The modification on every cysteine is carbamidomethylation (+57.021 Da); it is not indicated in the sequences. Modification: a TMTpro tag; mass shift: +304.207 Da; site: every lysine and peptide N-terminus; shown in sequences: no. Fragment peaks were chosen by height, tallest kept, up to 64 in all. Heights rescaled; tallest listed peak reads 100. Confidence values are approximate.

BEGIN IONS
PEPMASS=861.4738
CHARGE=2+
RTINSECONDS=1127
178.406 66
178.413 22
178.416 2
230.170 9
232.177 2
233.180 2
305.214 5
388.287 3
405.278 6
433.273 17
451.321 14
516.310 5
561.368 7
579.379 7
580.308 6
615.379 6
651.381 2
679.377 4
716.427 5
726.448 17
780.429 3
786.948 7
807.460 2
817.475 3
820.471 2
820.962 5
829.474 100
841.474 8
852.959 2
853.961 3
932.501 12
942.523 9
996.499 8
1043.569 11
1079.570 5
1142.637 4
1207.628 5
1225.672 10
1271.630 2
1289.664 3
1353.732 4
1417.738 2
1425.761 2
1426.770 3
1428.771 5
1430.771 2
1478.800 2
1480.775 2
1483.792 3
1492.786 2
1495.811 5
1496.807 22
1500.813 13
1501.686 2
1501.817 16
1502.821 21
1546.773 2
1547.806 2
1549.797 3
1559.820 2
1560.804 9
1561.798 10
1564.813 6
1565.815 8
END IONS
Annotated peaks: precursor-CH4SO++ at 829.474, y_3 at 726.448, b_1 at 433.273, y_1 at 451.321, b_6-CH4SO at 932.501, y_6 at 1043.569, y_8-CH4SO at 1225.672, y_5 at 942.523, y_4 at 841.474, b_6 at 996.499, y_2-H2O at 561.368, y_2 at 579.379, b_2 at 580.308, a_1 at 405.278, b_3-CH4SO at 615.379, tag ion at 305.214, b_4-CH4SO at 716.427, b_7-CH4SO at 1079.570, b_2-CH4SO at 516.310, b_8-CH4SO at 1207.628, b_3 at 679.377, y_7 at 1142.637, y_8 at 1289.664, b_5-CH4SO at 817.475, b_4 at 780.429, a_3 at 651.381, b_8 at 1271.630, precursor-NH3++ at 852.959
Leading candidate: QM[+15.9949]VTTDFQK (99%)
Elemental formula: C63[13C]14H126N14[15N]4O23S | Share of listed intensity explained: 51% | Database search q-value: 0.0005 | From protein: Proteasome subunit beta type-3 (PSMB3, P49720) | Residues: 33-41 | Termini: one end was not made by the enzyme

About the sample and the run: The specimen is from Homo sapiens. Sample conditions: strain: HCT116; material: cell lysate; extract: soluble fraction after 48-58 °C heat gradient; multiplexed treatments: water control, O-acetyl-ADP-ribose, ADP-ribose, nicotinamide, NAD, AMP (1 mM each). The proteins had been digested by trypsin. Recorded with HCD fragmentation (instrument: Orbitrap Fusion Lumos).